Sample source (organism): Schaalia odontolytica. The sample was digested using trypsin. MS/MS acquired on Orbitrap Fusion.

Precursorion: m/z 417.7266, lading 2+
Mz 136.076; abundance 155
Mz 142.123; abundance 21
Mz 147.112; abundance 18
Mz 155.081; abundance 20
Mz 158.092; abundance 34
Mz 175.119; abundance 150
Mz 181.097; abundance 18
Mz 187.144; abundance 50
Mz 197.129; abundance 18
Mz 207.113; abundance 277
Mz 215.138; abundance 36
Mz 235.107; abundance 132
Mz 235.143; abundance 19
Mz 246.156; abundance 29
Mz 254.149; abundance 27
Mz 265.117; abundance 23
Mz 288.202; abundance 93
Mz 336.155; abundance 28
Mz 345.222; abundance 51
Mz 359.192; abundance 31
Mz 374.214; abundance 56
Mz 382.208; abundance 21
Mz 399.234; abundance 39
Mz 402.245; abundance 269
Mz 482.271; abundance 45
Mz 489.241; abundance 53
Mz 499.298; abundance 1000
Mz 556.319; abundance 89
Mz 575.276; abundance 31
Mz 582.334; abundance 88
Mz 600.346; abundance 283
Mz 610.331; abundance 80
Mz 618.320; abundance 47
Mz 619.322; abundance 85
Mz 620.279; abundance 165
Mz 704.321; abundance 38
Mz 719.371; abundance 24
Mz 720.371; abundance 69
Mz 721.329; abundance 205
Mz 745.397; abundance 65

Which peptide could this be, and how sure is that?
AYTPGVAR - 0.99

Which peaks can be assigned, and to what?
136.076  imm(Y)
155.081  int PG
158.092  y1-17
175.119  y1
207.113  a2
235.107  b2
246.156  y2
254.149  int PGV
265.117  int YT
336.155  b3
345.222  y3
382.208  y7^2+
402.245  y4
482.271  y5-17
499.298  y5
582.334  y6-18
600.346  y6
745.397  y7-18